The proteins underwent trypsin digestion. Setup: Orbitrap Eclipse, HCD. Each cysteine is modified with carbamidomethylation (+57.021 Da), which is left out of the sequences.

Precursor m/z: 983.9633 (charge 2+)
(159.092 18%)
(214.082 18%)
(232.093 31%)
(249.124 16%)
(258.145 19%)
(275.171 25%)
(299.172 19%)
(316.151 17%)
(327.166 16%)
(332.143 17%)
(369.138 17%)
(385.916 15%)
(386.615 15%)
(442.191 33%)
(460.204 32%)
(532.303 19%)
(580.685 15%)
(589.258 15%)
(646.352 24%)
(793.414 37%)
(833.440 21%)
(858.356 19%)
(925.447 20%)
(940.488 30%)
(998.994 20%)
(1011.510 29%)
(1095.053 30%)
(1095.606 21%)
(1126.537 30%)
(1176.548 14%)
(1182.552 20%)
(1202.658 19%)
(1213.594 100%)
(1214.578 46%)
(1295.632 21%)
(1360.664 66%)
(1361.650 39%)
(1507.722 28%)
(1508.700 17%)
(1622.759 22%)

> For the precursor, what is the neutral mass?
M = (m/z − 1.00728) × 2 = 1965.912 Da.

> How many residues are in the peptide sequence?
It has 18 residues.

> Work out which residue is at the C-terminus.
That is lysine (K).

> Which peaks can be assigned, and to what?
275.17 -> y2 | 532.30 -> y5 | 646.35 -> y6 | 793.41 -> y7 | 940.49 -> y8 | 1011.51 -> y9 | 1126.54 -> y10 | 1213.59 -> y11 | 1360.66 -> y12 | 1507.72 -> y13 | 1622.76 -> y14 | 232.09 -> b3 | 460.20 -> b5 | 258.15 -> y2-NH3 | 214.08 -> b3-H2O | 327.17 -> b4-H2O | 442.19 -> b5-H2O | 589.26 -> b6-H2O | 299.17 -> AVQ internal | 316.15 -> SLD internal

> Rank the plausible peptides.
SGSLDFFSDAFFNSAVQK (0.99)

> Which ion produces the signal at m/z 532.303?
At m/z 532.303 the ion is y5, which denotes the last 5 residues (SAVQK), charge 1+.